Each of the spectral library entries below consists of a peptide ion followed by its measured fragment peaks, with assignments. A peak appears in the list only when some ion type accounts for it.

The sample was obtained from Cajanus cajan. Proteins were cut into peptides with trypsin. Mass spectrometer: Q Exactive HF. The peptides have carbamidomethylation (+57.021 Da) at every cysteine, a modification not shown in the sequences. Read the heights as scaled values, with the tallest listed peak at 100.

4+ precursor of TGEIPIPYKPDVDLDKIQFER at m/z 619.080
131.081 [16] a2 | 136.076 [8] Imm-Y | 141.066 [4] b2-H2O |
159.076 [56] b2 | 175.119 [15] y1 | 183.149 [83] int. IP-CO |
187.071 [14] int. GE | 211.144 [26] int. IP | 213.087 [9] int. PD |
215.139 [10] int. EI-CO | 226.118 [4] y3^2 | 233.128 [50] int. PY-CO |
243.134 [8] int. EI | 260.124 [9] a3 | 261.123 [31] int. PY |
270.108 [11] b3-H2O | 288.119 [100] b3 | 292.165 [18] int. YK |
300.156 [5] int. GEI | 312.155 [6] int. PDV | 373.209 [8] a4 |
389.218 [20] int. PYK | 401.203 [6] b4 | 410.737 [6] y6^2 |
427.182 [11] int. PDVD | 451.230 [10] y3 | 468.248 [4] y7^2 |
524.793 [6] y8^2 | 534.956 [4] y13^3 | 561.279 [4] y4-H2O |
579.288 [25] y4 | 582.305 [4] y9^2 | 601.299 [5] int. PYKPD |
621.659 [29] y15^3 | 631.840 [12] y10^2 | 655.292 [6] int. PDVDLD |
689.354 [7] y11^2 | 692.372 [27] y5 | 737.880 [67] y12^2 |
801.927 [30] y13^2 | 820.467 [28] y6 | 883.456 [9] y14^2 |
931.986 [40] y15^2 | 935.494 [20] y7 | 1048.580 [17] y8 |
1163.606 [18] y9 | 1262.672 [12] y10 | 1377.700 [6] y11 |
1474.752 [78] y12
Assignment confidence: secure, 99%